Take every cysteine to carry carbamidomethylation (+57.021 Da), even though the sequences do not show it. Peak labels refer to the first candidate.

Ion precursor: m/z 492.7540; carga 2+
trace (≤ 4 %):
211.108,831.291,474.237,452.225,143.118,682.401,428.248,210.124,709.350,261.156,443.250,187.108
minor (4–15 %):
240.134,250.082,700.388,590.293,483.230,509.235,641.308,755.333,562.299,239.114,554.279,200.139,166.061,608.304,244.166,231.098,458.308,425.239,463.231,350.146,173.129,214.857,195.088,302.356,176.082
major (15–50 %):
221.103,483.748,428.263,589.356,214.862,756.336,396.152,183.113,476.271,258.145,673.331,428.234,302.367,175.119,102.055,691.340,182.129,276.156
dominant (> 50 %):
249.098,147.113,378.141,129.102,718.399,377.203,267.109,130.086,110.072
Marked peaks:
mz,ion
147.113,y1+ +K
276.156,y2+ +E
377.203,y3+ +T
476.271,y4+ +V
589.356,y5+ +L
718.399,y6+ +E
428.234,y7++ +H
267.109,b2+ +EH
396.152,b3+ +E
509.235,b4+ +L
608.304,b5+ +V
709.350,b6+ +T
129.102,y1-H2O+
130.086,y1-NH3+
258.145,y2-H2O+
700.388,y6-H2O+
249.098,b2-H2O+
378.141,b3-H2O+
590.293,b5-H2O+
691.340,b6-H2O+
102.055,a1+
239.114,a2+
483.748,precursor-H2O++
231.098,int TE
443.250,int ELVT
110.072,imm. H
Candidate: EHELVTEK (very strong, 99%)
Mods: none
Molecular formula: C42H69N11O16
Calculated mass: 983.4924 Da
Explained intensity: 66%
Backbone bonds with an ion: 7 of 7
Precursor neutral mass: 983.493 Da
Residues the ladder does not order: none

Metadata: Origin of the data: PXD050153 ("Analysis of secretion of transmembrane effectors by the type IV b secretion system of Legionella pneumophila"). Biological source: Legionella pneumophila. The protease used was trypsin. Measured on Q Exactive (HCD).